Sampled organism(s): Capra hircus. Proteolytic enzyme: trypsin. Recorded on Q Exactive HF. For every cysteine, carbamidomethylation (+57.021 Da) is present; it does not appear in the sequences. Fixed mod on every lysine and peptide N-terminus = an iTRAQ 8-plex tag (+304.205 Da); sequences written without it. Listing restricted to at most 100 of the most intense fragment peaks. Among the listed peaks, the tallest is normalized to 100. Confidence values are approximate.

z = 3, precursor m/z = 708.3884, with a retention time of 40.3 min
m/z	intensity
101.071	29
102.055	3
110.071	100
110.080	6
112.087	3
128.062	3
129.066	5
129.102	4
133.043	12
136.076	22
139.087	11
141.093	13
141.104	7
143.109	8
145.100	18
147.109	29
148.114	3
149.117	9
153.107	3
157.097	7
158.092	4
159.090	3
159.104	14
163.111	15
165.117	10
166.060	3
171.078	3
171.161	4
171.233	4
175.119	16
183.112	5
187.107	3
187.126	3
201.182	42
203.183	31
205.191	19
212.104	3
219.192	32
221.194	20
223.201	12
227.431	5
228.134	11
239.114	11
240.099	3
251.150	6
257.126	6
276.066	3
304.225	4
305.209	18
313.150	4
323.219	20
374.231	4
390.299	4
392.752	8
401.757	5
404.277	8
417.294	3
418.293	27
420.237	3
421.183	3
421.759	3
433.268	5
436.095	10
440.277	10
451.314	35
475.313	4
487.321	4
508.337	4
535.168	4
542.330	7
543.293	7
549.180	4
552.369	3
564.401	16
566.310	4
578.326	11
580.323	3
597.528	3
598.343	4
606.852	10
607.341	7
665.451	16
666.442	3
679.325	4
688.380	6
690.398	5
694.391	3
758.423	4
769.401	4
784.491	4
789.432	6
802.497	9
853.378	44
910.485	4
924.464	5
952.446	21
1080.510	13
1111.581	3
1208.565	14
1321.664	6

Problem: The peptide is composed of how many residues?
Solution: 12 residues in total.

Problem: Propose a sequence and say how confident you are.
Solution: LCCDVQQLHTLK
Estimated probability: 99%

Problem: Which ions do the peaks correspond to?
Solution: y1 451.314 | y2 564.401 | y3 665.451 | y4 802.497 | y4 2+ 401.757 | b1 418.293 | b2 578.326 | b4 853.378 | b5 952.446 | b6 1080.510 | b7 1208.565 | b8 1321.664 | y4-H2O 784.491 | y4-H2O 2+ 392.752 | a1 390.299 | CCD internal 436.095 | Imm-Q 101.071 | Imm-H 110.071 | Imm-C(cam) 133.043 | tag ion 305.209